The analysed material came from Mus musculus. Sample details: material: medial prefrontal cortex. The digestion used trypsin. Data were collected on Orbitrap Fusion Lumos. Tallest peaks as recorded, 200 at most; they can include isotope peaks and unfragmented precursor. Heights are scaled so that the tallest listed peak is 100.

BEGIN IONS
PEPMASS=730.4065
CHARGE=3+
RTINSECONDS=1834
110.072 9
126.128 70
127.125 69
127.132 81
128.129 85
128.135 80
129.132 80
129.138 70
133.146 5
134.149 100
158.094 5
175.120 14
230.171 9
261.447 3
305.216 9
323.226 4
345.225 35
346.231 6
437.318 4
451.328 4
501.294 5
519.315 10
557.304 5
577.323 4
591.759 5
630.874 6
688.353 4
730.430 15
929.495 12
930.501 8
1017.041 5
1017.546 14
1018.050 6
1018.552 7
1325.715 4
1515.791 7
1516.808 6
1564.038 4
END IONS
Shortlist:
#1 [TMTpro]-VDGHK[TMTpro]DIQMPDGIR 90%
Modified residues: a TMTpro tag on the N-terminus and a TMTpro tag on K5
Monoisotopic mass: 2188.1920 Da
Cleavages seen: 6 of 13
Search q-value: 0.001
From protein: Cytoplasmic dynein 1 heavy chain 1 (Dync1h1, Q9JHU4)
Organism: Mus musculus
Neutral mass: 2188.198 Da
Stretches of unproven order: V1-D2, G3-D6, I7-Q8, P10-D11, G12-I13
Explained peaks:
110.072 → immonium H
126.128 → reporter
127.125 → reporter
127.132 → reporter
128.129 → reporter
128.135 → reporter
129.132 → reporter
129.138 → reporter
133.146 → reporter
134.149 → reporter
158.094 → y1-NH3
175.120 → y1
305.216 → whole tag
345.225 → y3
346.231 → y3 isotope
501.294 → b2-H2O
519.315 → b2
557.304 → y5
630.874 → b6 2+
688.353 → y6
929.495 → y8
930.501 → y8 isotope